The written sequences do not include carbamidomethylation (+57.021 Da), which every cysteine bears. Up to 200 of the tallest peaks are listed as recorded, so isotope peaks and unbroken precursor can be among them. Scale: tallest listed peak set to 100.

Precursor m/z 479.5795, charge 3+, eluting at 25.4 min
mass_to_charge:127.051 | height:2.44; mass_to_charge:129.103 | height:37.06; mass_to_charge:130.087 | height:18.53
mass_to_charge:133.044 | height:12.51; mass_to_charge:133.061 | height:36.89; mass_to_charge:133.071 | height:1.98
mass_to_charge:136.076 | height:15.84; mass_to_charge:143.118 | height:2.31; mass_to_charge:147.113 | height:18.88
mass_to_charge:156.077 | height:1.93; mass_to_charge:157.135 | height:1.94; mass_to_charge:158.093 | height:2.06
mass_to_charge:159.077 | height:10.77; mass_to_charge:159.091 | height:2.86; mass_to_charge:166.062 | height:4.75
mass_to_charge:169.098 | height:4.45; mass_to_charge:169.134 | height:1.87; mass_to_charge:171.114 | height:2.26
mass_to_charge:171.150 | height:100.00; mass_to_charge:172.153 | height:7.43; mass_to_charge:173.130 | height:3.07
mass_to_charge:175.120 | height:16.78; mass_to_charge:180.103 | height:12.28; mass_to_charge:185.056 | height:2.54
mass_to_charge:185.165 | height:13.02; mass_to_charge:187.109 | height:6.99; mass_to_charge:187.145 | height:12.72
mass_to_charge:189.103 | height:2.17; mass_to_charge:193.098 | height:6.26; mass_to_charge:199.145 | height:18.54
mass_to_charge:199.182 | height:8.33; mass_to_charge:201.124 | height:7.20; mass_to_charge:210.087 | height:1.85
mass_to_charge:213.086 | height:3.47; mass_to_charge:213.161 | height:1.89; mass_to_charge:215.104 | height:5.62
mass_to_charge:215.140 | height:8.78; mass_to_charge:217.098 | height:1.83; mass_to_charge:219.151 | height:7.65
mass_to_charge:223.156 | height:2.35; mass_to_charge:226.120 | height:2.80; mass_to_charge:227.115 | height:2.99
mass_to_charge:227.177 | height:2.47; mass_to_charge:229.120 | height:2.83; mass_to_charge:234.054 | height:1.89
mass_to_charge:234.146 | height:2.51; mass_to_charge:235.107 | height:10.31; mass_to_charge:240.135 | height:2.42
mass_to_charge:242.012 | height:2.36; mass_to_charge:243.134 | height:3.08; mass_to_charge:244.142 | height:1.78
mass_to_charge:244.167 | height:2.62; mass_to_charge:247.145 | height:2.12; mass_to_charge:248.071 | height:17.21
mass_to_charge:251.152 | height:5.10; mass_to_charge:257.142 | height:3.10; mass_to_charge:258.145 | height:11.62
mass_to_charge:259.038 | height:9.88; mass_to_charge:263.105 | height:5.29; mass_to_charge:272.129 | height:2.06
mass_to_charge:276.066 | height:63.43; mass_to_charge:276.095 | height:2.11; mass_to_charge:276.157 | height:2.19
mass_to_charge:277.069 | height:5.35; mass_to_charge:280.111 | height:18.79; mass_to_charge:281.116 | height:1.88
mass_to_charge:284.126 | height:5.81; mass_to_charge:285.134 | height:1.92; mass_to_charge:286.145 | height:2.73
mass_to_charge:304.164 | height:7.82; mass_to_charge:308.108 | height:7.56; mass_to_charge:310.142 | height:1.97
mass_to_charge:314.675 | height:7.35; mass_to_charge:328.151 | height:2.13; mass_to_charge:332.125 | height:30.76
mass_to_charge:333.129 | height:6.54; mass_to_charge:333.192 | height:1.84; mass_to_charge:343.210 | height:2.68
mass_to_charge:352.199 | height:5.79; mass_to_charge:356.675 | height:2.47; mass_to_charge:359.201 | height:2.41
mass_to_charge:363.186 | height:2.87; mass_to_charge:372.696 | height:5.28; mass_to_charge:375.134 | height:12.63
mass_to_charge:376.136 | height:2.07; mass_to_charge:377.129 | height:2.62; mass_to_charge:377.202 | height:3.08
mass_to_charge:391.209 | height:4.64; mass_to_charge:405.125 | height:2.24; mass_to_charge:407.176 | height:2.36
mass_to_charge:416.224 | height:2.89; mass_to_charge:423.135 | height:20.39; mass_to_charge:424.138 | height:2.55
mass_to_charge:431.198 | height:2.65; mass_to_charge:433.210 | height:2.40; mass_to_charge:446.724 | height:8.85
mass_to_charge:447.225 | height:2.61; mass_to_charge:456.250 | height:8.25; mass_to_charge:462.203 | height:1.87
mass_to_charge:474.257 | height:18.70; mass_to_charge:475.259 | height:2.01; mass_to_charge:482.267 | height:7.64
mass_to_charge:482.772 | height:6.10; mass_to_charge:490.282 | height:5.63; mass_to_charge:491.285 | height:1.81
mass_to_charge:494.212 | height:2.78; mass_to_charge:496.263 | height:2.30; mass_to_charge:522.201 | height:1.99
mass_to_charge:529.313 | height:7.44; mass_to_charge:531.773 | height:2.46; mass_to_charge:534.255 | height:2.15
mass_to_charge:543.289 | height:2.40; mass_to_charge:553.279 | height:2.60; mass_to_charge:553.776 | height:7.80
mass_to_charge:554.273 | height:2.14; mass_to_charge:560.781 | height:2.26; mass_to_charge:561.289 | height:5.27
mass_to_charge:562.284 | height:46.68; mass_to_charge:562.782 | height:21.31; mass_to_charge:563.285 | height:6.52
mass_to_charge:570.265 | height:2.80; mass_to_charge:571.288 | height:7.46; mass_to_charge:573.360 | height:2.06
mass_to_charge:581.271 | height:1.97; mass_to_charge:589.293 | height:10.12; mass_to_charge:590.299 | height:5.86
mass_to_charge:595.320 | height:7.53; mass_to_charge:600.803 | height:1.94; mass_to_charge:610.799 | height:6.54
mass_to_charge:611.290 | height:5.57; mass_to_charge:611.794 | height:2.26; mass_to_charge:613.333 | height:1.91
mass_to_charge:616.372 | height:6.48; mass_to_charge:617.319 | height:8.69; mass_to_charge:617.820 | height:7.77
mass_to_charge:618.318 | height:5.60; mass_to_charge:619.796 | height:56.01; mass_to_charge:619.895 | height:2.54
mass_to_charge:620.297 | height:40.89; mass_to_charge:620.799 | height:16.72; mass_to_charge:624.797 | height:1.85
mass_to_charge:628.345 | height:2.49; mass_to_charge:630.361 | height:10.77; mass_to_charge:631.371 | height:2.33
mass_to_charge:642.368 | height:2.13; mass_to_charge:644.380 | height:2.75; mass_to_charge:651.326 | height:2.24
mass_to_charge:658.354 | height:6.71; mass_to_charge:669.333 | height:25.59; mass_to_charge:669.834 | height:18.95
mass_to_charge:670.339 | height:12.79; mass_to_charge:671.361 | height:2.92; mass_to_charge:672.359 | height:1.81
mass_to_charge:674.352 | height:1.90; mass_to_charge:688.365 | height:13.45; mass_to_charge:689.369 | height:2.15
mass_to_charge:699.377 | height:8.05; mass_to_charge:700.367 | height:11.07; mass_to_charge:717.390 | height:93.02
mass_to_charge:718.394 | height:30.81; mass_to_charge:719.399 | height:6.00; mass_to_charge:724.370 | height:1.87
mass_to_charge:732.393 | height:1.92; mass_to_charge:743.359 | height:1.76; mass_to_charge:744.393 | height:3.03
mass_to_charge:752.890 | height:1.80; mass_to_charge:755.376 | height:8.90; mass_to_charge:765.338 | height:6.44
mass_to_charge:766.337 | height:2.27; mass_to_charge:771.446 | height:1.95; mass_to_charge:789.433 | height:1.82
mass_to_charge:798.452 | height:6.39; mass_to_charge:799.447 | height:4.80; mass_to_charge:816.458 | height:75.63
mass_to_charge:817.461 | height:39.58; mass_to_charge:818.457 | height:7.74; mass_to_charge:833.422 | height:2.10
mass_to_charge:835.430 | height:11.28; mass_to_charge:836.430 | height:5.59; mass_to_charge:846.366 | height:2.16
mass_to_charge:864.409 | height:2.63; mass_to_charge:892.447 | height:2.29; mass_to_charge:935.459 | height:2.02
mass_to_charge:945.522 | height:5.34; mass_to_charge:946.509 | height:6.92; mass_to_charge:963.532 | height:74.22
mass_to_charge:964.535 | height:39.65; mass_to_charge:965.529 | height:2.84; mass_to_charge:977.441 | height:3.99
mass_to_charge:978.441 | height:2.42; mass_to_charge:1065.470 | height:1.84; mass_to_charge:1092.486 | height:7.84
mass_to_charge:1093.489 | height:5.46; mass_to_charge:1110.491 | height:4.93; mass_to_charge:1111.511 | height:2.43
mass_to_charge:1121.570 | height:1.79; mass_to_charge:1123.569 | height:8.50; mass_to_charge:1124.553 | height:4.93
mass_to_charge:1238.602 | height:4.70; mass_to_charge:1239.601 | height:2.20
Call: VVDCFVSRPTEK
Confidence: secure, 99%
Modifications: only the fixed ones; Elemental formula: C62H101N17O20S; Calculated monoisotopic mass: 1435.7129 Da; Bond coverage: 11 of 11; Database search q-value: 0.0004; Neutral mass: 1435.717 Da; Order not shown by the fragments: none
Fragment annotation: 171.15 a2; 717.39 y6; 816.46 y7; 963.53 y8; 276.07 int DC; 619.80 y10^2+; 562.28 y9^2+; 620.30 y10^2+ isotope; 964.54 y8 isotope; 817.46 y7 isotope; 129.10 y1-18; 718.39 y6 isotope; 669.33 y11^2+; 562.78 y9^2+ isotope; 423.14 int DCF; 669.83 y11^2+ isotope; 147.11 y1; 280.11 int CF-28; 474.26 y4; 199.15 b2; 130.09 y1-17; 248.07 int DC-28; 620.80 y10^2+ 2nd isotope; 670.34 y11^2+ 2nd isotope; 375.13 int VDC; 133.04 immonium C(cam); 180.10 y3-18^2+; 258.15 y2-18; 700.37 y6-17; 630.36 y5; 1123.57 y9; 456.25 y4-18; 699.38 y6-18; 553.78 y9-17^2+; 219.15 int FV-28; 482.27 y8^2+; 308.11 int CF; 172.15 a2 isotope; 187.11 int VS; 946.51 y8-17; 610.80 y10-18^2+; 563.29 y9^2+ 2nd isotope; 798.45 y7-18; 482.77 y8^2+ isotope; 719.40 y6 2nd isotope; 490.28 int FVSR; 215.10 int VD; 611.29 y10-17^2+; 277.07 int DC isotope; 945.52 y8-18; 1238.60 y10; 169.10 int VS-18; 377.20 y3; 229.12 y4-17^2+; 343.21 int VSR; 553.28 y9-18^2+; 424.14 int DCF isotope; 359.20 y6^2+; 407.18 int CFV; 611.79 y10-17^2+ isotope; 1239.60 y10 isotope; 276.16 y2; 189.10 y3^2+; 554.27 y9-17^2+ isotope; 328.15 int PTE; 247.15 int FV; 376.14 int VDC isotope; 475.26 y4 isotope; 522.20 int VDCF; 310.14 int PTE-18; 613.33 y5-17; 281.12 int CF-28 isotope; 491.29 int FVSR isotope; 244.14 int SR

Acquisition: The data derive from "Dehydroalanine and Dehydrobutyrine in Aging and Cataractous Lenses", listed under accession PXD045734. Organism: Homo sapiens. The sample: material: lens fiber cells; extract: urea-insoluble fraction. Proteins were subjected to digestion with trypsin. Which instrument and fragmentation? Q Exactive and HCD.